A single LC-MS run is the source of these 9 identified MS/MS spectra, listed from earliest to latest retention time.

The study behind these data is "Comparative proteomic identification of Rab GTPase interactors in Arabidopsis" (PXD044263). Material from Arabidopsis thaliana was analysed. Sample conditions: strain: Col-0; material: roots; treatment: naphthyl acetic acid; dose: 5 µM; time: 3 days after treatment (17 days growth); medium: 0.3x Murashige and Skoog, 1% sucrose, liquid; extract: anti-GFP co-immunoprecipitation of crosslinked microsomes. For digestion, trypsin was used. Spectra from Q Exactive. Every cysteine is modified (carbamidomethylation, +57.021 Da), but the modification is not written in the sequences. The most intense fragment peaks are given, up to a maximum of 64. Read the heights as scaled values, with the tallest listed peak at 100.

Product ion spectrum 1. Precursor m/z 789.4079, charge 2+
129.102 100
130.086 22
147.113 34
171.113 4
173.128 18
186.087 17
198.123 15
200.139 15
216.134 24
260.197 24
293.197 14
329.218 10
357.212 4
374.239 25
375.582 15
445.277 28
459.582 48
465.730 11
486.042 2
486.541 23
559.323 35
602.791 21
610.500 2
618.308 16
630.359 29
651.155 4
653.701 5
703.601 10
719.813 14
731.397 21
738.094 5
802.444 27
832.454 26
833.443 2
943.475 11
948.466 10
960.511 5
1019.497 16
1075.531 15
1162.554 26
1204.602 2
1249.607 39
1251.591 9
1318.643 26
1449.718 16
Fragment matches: y1 +K 147.113; y2 +I 260.197; y3 +N 374.239; y4 +A 445.277; y5 +N 559.323; y6 +A 630.359; y7 +T 731.397; y8 +T 832.454; y9 +Q 960.511; y10 +D 1075.531; y11 +S 1162.554; y12 +S 1249.607; y14 +SI 1449.718; b2 +KS 216.134; b3 +I 329.218; b6 +SSD 618.308; b9 +QTT 948.466; b10 +A 1019.497; b12 +NA 1204.602; b12^2+ 602.791; b13 +N 1318.643; y1-H2O 129.102; y1-NH3 130.086; y3-NH3 357.212; y9-NH3 943.475; b2-H2O 198.123; b9-H2O^2+ 465.730; internal-AN 186.087
Leading candidate: KSISSDQTTANANIK, probability 0.99
Intensity explained: 74%

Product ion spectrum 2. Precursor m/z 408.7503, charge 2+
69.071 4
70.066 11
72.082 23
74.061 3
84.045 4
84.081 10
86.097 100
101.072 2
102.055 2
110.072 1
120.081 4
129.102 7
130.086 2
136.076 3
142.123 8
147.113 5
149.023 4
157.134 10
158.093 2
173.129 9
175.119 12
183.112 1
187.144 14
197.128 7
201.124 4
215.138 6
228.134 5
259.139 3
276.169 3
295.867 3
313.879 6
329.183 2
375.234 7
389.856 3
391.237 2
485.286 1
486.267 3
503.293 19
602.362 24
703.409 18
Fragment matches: y1 +R 175.119; y2 +T 276.169; y3 +V 375.234; y4 +Q 503.293; y5 +V 602.362; y6 +T 703.409; b2 +IT 215.138; y1-NH3 158.093; y2-NH3 259.139; y4-H2O 485.286; y4-NH3 486.267; b2-H2O 197.128; a2 187.144; internal-TV-CO 173.129; internal-TV-H2O 183.112; internal-TV 201.124; internal-VQ 228.134; internal-TVQ 329.183; imm V 72.082; imm T 74.061; imm Q-NH3 84.045; imm L/I 86.097; imm Q 101.072
Leading candidate: ITVQVTR, probability 0.99
Intensity explained: 76%

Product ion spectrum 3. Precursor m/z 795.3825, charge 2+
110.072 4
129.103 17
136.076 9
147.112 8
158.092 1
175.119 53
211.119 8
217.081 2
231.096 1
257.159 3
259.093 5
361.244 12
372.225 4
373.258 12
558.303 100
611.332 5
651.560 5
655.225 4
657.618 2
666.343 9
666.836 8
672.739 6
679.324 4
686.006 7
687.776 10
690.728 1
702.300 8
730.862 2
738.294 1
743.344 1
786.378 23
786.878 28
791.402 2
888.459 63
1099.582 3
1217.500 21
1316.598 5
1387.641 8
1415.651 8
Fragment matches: y1 +R 175.119; y3 +VV 373.258; y7 791.402; y8 +P 888.459; y10^2+ +AR 558.303; y12^2+ +TD 666.343; y13^2+ +E 730.862; b2 +EE 259.093; b6 702.300; b11 1217.500; b12 +V 1316.598; b13 +V 1415.651; y1-NH3 158.092; y2-NH3 257.159; a2 231.096; prec-H2O^2+ 786.378; prec-NH3^2+ 786.878; internal-TD 217.081
Leading candidate: EETDARPSMAEVVR, probability 0.99
Intensity explained: 73%

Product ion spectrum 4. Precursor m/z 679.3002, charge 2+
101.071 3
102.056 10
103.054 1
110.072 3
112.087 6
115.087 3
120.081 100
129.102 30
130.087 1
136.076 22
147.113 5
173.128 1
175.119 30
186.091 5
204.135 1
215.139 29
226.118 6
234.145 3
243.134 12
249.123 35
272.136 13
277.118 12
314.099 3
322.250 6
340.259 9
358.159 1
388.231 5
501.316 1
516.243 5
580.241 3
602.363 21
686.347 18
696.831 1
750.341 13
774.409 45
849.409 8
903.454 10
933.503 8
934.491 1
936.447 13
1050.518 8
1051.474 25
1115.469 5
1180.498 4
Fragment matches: y1 +R 175.119; y4 +EM[+15.9949]E 580.241; y6 +GI 750.341; y9 +DSY 1115.469; b2 +IE 243.134; b3 +D 358.159; y4-CH4SO 516.243; y6-CH4SO 686.347; y7-CH4SO 849.409; y8-CH4SO 936.447; y9-CH4SO 1051.474; a2 215.139; imm E 102.056; imm R-NH3 112.087; imm Y 136.076
Leading candidate: IEDSYGIEM[+15.9949]ER, probability 0.98
Intensity explained: 37%

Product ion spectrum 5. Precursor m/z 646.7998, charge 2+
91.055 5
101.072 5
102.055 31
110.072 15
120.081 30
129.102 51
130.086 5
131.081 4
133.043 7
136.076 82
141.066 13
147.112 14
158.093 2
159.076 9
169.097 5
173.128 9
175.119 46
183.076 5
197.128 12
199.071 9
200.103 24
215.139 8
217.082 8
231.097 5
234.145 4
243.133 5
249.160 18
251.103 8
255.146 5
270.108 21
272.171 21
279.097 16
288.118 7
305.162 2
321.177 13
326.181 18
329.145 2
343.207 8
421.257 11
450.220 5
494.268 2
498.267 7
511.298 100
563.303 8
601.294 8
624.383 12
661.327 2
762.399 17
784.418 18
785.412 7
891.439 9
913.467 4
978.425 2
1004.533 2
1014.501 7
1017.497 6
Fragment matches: y1 +R 175.119; y3 +PA 343.207; y5 +PA 511.298; y6 +I 624.383; y7 +C 784.418; y8 +E 913.467; y9 +T 1014.501; b2 +YD 279.097; y1-NH3 158.093; y3-NH3 326.181; y5-NH3 494.268; a2 251.103; internal-PA 169.097; internal-DT-H2O 199.071; internal-DT 217.082; internal-TE 231.097; imm E 102.055; imm C(cam) 133.043; imm Y 136.076
Leading candidate: YDTECIPAPAR, probability 0.98
Intensity explained: 50%
Likely interfering peptide: ASELEAQLESSK (2+), giving y1 147.112; b2 159.076; y2 234.145; b3 288.118; y3 321.177; y4 450.220; y5 563.303; y7 762.399; y8 891.439

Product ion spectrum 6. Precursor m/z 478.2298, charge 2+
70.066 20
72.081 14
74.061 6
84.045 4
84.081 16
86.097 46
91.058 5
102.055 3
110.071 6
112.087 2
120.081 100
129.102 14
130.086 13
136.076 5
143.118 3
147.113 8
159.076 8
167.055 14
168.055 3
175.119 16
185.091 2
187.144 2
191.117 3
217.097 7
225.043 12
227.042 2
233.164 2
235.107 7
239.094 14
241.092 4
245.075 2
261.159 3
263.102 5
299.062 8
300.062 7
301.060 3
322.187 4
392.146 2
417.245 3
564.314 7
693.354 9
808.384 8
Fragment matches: y1 +R 175.119; y3 +LE 417.245; y4 +F 564.314; y5 +E 693.354; y6 +D 808.384; b2 +FD 263.102; b3 +E 392.146; a2 235.107; internal-FL-CO 233.164; internal-DE 245.075; internal-FL 261.159; imm E-H2O 84.045; imm L/I 86.097; imm E 102.055; imm R-NH3 112.087; imm F 120.081
Leading candidate: FDEFLER, probability 0.99
Intensity explained: 52%

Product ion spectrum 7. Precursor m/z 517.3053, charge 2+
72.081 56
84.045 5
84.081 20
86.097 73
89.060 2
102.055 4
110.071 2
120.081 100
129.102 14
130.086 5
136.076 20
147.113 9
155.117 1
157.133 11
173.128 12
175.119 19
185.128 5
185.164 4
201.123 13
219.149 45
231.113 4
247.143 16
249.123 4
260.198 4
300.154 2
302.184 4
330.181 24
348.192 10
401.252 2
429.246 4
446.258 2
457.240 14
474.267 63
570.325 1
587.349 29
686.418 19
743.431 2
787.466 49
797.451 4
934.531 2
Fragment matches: y1 +R 175.119; y4 +PTT 474.267; y5 +I 587.349; y6 +V 686.418; y7 +T 787.466; y8 +F 934.531; b2 +VF 247.143; b3 +T 348.192; y4-NH3 457.240; y5-NH3 570.325; b3-H2O 330.181; b4-H2O 429.246; a2 219.149; internal-TV-CO 173.128; internal-TV 201.123; internal-FT-H2O 231.113; internal-FT 249.123; internal-PTT 300.154; imm V 72.081; imm L/I 86.097; imm F 120.081
Leading candidate: VFTVIPTTR, probability 0.99
Intensity explained: 83%

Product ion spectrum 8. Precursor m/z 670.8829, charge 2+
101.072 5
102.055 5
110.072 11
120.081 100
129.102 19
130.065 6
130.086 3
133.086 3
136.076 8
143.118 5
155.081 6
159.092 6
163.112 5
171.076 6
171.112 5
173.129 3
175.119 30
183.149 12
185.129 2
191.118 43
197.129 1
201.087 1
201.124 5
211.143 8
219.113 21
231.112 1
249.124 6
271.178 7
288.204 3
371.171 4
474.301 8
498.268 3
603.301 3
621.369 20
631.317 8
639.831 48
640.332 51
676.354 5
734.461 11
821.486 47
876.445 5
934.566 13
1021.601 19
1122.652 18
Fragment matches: y1 +R 175.119; y2 +L 288.204; y4 +SV 474.301; y5 +F 621.369; y6 +L 734.461; y7 +S 821.486; y8 +L 934.566; y9 +S 1021.601; y10 +T 1122.652; b2 +AF 219.113; y2-NH3 271.178; a2 191.118; internal-SL-CO 173.129; internal-SL 201.124; internal-FT-H2O 231.112; internal-FT 249.124; imm F 120.081
Leading candidate: AFTSLSLFSVLR, probability 0.99
Intensity explained: 59%

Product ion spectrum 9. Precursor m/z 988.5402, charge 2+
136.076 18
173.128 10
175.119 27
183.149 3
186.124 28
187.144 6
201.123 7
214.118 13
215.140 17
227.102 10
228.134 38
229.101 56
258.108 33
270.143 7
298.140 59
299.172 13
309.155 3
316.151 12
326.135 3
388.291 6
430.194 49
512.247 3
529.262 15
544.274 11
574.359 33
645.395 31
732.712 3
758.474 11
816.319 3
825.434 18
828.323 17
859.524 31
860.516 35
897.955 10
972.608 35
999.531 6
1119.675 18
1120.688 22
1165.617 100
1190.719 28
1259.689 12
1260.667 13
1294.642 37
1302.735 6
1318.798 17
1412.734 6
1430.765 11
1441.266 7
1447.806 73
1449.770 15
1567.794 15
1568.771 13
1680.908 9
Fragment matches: y3 +IKK 388.291; y5 +GE 574.359; y6 +A 645.395; y7 +I 758.474; y8 +T 859.524; y9 +L 972.608; y10 +F 1119.675; y11 +A 1190.719; y13 +EQ 1447.806; b3 +DSI 316.151; b4 +N 430.194; b5 +V 529.262; b3-H2O 298.140; internal-AGE 258.108
Leading candidate: DSINVEQAFLTIAGEIKK, probability 0.99
Intensity explained: 40%